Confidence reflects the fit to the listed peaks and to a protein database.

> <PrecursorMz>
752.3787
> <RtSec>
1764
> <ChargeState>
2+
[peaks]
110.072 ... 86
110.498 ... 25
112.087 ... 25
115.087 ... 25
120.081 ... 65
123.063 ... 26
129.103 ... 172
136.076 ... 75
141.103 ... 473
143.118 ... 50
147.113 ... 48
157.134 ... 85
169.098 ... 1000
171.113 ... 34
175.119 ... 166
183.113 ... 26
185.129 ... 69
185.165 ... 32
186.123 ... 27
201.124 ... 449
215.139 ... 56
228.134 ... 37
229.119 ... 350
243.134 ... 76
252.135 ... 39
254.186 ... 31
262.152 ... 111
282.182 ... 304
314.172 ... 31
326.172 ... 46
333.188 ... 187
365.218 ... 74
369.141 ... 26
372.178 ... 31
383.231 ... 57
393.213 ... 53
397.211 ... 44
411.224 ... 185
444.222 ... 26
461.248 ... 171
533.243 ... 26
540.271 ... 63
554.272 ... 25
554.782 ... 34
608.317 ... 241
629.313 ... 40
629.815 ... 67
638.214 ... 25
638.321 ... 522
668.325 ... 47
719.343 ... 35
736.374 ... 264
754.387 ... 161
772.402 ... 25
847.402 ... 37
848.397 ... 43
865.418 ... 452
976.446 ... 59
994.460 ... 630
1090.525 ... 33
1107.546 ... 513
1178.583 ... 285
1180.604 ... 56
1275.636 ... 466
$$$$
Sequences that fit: {"VEPALEEQFQASR": "confident, 99%"}
Modifications: none | Molecular formula: C65H102N18O23 | Bonds covered: 11 of 12 | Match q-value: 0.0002 | Observed mass: 1502.743 Da
Fragment matches: y1 175.12, y2 262.15, y3 333.19, y4 461.25, y5 608.32, y6 736.37, y7 865.42, y8 994.46, y9 1107.55, y9(2+) 554.27, y10 1178.58, y11 1275.64, y11(2+) 638.32, b2 229.12, b3 326.17, b4 397.21, y4-NH3 444.22, y6-NH3 719.34, y7-H2O 847.40, y7-NH3 848.40, y8-H2O 976.45, y9-NH3 1090.53, y11-H2O(2+) 629.31, a2 201.12, int. PA-CO 141.10, int. AL-CO 157.13, int. PA 169.10, int. AL 185.13, int. LE-CO 215.14, int. LE 243.13, int. PAL 282.18, int. ALE 314.17, int. LEE 372.18, int. EPAL 411.22, int. PALEE 540.27, int. PALEEQ 668.33, R-NH3 immonium 112.09, F immonium 120.08

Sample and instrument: Digested with trypsin. Instrument for these spectra: Q Exactive HF.